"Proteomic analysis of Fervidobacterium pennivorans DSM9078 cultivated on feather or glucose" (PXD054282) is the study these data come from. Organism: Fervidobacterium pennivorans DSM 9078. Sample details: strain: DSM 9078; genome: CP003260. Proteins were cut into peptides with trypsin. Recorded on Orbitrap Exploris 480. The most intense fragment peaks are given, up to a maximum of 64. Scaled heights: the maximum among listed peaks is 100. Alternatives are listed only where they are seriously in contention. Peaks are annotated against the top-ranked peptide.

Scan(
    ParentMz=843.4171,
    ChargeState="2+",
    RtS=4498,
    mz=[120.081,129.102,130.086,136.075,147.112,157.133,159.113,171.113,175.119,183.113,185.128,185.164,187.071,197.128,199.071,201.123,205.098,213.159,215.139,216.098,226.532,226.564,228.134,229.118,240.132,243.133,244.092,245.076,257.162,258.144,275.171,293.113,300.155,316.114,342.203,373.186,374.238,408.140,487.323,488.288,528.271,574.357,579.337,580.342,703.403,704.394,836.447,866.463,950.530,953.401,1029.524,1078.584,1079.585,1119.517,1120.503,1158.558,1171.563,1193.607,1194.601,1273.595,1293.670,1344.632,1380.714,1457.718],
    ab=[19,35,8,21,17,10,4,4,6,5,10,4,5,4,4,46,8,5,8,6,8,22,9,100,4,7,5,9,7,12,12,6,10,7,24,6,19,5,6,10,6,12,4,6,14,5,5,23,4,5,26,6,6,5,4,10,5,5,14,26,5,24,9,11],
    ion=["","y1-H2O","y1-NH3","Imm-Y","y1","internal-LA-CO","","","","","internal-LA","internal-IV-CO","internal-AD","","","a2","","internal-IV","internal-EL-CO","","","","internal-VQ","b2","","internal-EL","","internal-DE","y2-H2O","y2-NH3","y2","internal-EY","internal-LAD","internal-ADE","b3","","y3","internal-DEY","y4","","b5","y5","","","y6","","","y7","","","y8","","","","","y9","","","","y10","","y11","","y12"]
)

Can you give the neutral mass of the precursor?
1684.820 Da, calculated as (m/z − 1.00728) × 2.

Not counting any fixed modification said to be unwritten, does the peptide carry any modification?
No, nothing to report.

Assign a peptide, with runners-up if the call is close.
VELADEYYESIVQK
Match probability: 0.99

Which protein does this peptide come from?
Polyribonucleotide nucleotidyltransferase (pnp, H9U9Z9), residues 267 to 280.